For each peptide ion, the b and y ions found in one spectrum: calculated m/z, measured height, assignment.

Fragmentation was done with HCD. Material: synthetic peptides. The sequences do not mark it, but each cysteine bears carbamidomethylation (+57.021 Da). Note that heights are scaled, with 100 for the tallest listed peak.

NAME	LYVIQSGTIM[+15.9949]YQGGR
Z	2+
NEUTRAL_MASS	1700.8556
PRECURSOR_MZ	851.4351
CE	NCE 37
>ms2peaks
"175.1190","5" (y1)
"232.1404","1" (y2)
"277.1547","100" (b2)
"289.1619","9" (y3)
"376.2231","27" (b3)
"417.2205","5" (y4)
"489.3072","1" (b4)
"580.2838","11" (y5)
"727.3192","7" (y6)
"840.4033","3" (y7)
"941.4509","2" (y8)
"998.4724","7" (y9)
"1085.5044","15" (y10)
"1213.5630","8" (y11)
"1326.6471","4" (y12)
"1425.7155","1" (y13)

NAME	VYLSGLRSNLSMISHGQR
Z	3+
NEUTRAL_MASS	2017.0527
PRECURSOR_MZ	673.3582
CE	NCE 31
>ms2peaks
"175.1190","9" (y1)
"263.1390","17" (b2)
"360.1990","5" (y3)
"497.2579","6" (y4)
"584.2899","15" (y5)
"693.3569","2" (y12++)
"697.3740","10" (y6)
"778.4097","13" (y14++)
"821.9257","53" (y15++)
"828.4145","9" (y7)
"878.4678","100" (y16++)
"915.4465","7" (y8)
"959.9995","33" (y17++)
"1190.6528","2" (b11)
"1321.6932","2" (b12)

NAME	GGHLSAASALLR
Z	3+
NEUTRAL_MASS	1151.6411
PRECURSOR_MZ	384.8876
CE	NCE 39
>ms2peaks
"175.1190","100" (y1)
"201.1472","2" (y3++)
"252.1091","46" (b3)
"288.2030","40" (y2)
"365.1932","11" (b4)
"401.2871","49" (y3)
"452.2252","9" (b5)
"472.3242","26" (y4)
"523.2623","11" (b6)
"559.3562","33" (y5)
"594.2994","4" (b7)
"630.3933","4" (y6)

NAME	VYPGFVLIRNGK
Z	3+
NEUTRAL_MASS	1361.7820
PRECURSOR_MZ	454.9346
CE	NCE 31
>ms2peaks
"147.1128","7" (y1)
"204.1343","3" (y2)
"263.1390","14" (b2)
"294.1848","1" (y5++)
"318.1772","3" (y3)
"350.7269","3" (y6++)
"400.2610","6" (y7++)
"473.7953","11" (y8++)
"474.2783","16" (y4)
"502.3060","31" (y9++)
"550.8324","100" (y10++)
"587.3624","24" (y5)
"632.3641","4" (y11++)
"700.4464","47" (y6)
"799.5148","25" (y7)
"946.5833","12" (y8)
"1003.6047","23" (y9)

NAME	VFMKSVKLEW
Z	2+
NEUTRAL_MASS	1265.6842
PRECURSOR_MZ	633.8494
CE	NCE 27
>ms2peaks
"205.0972","100" (y1)
"247.1441","46" (b2)
"334.1397","5" (y2)
"506.2795","5" (b4)
"510.7810","31" (y8++)
"531.8044","33" (b9++)
"575.3188","12" (y4)
"584.3152","46" (y9++)
"593.3116","5" (b5)
"674.3872","10" (y5)
"692.3800","9" (b6)
"761.4192","30" (y6)
"820.4750","7" (b7)
"889.5142","33" (y7)
"933.5590","17" (b8)
"1020.5547","36" (y8)
"1167.6230","8" (y9)

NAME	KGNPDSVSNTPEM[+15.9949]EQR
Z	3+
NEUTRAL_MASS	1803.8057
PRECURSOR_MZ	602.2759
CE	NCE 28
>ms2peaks
"175.1190","4" (y1)
"256.6268","1" (b5++)
"300.1666","5" (b3)
"303.1775","8" (y2)
"349.6770","1" (b7++)
"393.1931","4" (b8++)
"403.1791","73" (y6++)
"432.2201","5" (y3)
"450.2145","1" (b9++)
"453.7029","11" (y7++)
"500.7383","27" (b10++)
"512.2463","4" (b5)
"579.2555","10" (y4)
"599.2784","15" (b6)
"698.3468","31" (b7)
"708.2981","12" (y5)
"785.3788","15" (b8)
"805.3509","100" (y6)
"899.4218","33" (b9)
"906.3986","5" (y7)
"1000.4694","16" (b10)
"1020.4415","3" (y8)
"1107.4735","2" (y9)

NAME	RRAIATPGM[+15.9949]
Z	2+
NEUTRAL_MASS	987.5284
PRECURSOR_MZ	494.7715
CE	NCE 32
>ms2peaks
"166.0532","68" (y1)
"223.0747","40" (y2)
"284.6875","7" (b5++)
"320.1275","100" (y3)
"335.2114","36" (b6++)
"412.2485","30" (b8++)
"421.1751","11" (y4)
"568.3678","7" (b5)
"669.4155","9" (b6)
"823.4897","12" (b8)

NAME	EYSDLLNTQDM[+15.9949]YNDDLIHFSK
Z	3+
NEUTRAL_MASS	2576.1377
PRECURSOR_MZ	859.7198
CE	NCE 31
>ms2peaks
"147.1128","11" (y1)
"234.1448","33" (y2)
"293.1132","25" (b2)
"372.7238","2" (y6++)
"380.1452","4" (b3)
"381.2133","54" (y3)
"430.2372","2" (y7++)
"487.7507","2" (y8++)
"495.1722","12" (b4)
"518.2722","100" (y4)
"544.7722","4" (y9++)
"608.2562","12" (b5)
"626.3038","7" (y10++)
"631.3562","23" (y5)
"699.8215","8" (y11++)
"721.3403","4" (b6)
"744.4403","16" (y6)
"757.3350","9" (y12++)
"821.3643","7" (y13++)
"859.4672","27" (y7)
"871.8881","19" (y14++)
"928.9096","30" (y15++)
"936.4309","3" (b8)
"974.4942","18" (y8)
"985.4517","22" (y16++)
"1041.9937","5" (y17++)
"1088.5371","22" (y9)
"1099.5072","3" (y18++)
"1143.0232","10" (y19++)
"1251.6005","18" (y10)
"1398.6359","9" (y11)
"1513.6627","15" (y12)
"1742.7690","3" (y14)